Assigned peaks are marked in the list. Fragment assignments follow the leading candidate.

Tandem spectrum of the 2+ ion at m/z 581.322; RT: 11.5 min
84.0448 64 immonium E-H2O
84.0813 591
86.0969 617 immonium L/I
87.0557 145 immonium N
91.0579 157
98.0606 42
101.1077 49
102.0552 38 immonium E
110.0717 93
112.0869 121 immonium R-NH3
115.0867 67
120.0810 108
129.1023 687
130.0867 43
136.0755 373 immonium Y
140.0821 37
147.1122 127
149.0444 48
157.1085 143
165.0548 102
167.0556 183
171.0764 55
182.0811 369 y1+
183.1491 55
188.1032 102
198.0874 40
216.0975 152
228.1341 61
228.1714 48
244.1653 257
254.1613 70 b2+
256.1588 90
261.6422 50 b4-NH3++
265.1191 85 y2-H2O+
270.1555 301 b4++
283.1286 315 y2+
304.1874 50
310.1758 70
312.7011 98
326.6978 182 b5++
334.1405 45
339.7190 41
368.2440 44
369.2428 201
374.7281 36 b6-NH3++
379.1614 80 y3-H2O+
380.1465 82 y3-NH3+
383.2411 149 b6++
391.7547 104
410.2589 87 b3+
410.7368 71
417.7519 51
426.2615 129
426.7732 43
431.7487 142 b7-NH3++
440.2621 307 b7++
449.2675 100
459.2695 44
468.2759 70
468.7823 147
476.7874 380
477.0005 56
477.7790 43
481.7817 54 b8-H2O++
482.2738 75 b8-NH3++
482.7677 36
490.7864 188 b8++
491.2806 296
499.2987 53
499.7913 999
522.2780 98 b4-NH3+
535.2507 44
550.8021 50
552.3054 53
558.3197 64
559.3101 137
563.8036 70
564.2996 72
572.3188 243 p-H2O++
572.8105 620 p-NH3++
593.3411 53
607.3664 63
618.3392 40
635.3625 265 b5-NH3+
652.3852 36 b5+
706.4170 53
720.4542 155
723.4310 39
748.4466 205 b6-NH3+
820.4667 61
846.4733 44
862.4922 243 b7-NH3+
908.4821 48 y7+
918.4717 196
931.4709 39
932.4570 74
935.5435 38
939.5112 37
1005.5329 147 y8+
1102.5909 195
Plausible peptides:
1. RPREIINTY [confident, 99%]
Monoisotopic mass: 1160.6302 Da
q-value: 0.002
Protein match: Pre-mRNA-splicing factor SYF1 (XAB2, Q9HCS7)
Location: 370-378
Precursor neutral mass: 1160.629 Da
Order not shown by the fragments: none

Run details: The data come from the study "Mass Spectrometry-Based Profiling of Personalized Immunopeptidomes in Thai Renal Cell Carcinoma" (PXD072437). organism=Homo sapiens. Conditions of this sample: material: kidney tumour tissue; clinical group: renal cell carcinoma; extract: HLA class I immunopeptides (W6/32 immunoprecipitation); fraction: 1. The experiment did not involve protease digestion of the sample. Tandem mass spectra were obtained on Q Exactive HF.